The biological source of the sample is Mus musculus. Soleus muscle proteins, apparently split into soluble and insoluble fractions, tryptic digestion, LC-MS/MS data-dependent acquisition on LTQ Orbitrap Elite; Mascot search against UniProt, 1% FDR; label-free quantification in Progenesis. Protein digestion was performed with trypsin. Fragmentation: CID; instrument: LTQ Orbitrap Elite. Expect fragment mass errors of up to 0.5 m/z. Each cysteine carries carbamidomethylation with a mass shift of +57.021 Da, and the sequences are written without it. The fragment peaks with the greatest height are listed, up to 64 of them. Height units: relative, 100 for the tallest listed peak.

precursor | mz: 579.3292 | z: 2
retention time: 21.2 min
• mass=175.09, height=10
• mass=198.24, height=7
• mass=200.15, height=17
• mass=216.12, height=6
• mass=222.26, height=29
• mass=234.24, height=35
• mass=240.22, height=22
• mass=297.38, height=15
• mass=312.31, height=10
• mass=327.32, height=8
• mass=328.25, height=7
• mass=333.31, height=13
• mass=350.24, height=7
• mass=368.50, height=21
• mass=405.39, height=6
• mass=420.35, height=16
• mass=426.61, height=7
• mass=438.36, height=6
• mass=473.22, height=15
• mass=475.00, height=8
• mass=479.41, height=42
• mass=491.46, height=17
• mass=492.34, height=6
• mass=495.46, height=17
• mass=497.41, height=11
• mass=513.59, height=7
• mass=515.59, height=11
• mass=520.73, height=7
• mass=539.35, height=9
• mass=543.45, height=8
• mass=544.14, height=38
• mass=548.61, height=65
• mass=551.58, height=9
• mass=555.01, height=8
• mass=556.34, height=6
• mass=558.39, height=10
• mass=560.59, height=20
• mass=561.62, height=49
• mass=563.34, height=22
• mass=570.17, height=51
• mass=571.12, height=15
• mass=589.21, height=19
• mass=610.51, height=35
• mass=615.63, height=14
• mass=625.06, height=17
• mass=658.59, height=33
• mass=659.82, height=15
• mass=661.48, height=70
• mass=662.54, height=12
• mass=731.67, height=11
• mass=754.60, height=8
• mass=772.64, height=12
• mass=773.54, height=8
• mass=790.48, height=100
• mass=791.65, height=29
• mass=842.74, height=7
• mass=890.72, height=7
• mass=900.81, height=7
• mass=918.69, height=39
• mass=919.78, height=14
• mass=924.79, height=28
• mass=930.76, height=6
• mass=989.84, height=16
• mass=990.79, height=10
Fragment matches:
- 234.24: y2
- 333.31: y3
- 420.35: y4
- 491.46: y5
- 548.61: y6
- 661.48: y7
- 790.48: y8
- 918.69: y9
- 989.84: y10
- 495.46: y10++
- 544.14: y11++
- 240.22: b3
- 368.50: b4
- 497.41: b5
- 610.51: b6
- 924.79: b10
- 772.64: y8-H2O
- 900.81: y9-H2O
- 222.26: b3-H2O
- 350.24: b4-H2O
- 479.41: b5-H2O
- 570.17: parent-H2O++
- 492.34: y5 isotope
- 662.54: y7 isotope
- 791.65: y8 isotope
- 919.78: y9 isotope
- 990.79: y10 isotope
Sequences that fit:
1. APAKELGASVSK (prob. 99%)
Mods: none
Molecular formula: C50H88N14O17
Share of listed intensity explained: 63%
Cleavages seen: 10 of 11
Taxon: Mus musculus
Observed mass: 1156.644 Da
Residues the ladder does not order: S11-K12